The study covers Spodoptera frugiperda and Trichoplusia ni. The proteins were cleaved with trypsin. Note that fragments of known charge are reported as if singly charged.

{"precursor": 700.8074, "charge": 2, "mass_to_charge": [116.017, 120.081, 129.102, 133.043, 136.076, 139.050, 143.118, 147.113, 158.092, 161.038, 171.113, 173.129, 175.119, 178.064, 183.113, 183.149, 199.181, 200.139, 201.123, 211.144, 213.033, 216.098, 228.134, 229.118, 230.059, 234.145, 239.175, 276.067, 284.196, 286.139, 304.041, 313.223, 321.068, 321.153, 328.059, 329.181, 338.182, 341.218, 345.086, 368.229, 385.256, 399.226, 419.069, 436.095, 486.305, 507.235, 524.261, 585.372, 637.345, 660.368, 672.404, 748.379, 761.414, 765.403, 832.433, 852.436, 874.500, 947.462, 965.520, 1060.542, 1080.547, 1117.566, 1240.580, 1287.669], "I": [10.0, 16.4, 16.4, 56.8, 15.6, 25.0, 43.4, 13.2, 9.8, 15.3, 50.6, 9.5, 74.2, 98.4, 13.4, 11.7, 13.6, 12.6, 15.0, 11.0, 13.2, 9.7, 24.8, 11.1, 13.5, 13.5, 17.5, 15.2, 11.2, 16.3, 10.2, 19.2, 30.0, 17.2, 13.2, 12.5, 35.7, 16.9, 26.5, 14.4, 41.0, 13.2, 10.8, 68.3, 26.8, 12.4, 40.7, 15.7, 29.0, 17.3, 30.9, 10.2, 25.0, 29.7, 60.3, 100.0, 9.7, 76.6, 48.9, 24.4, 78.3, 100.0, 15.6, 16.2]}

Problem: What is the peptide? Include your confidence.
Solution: C[+57.0215]C[+57.0215]DLSQLWYR - secure

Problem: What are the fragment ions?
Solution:
852.436: y6
1080.547: y8
175.119: y1
436.095: b3
133.043: a1
965.520: y7
524.261: y3
338.182: y2
321.068: b2
765.403: y5
637.345: y4
321.153: y2-NH3
136.076: Imm-Y
1240.580: y9
329.181: int(LSQ)
507.235: y3-NH3
748.379: y5-NH3
158.092: y1-NH3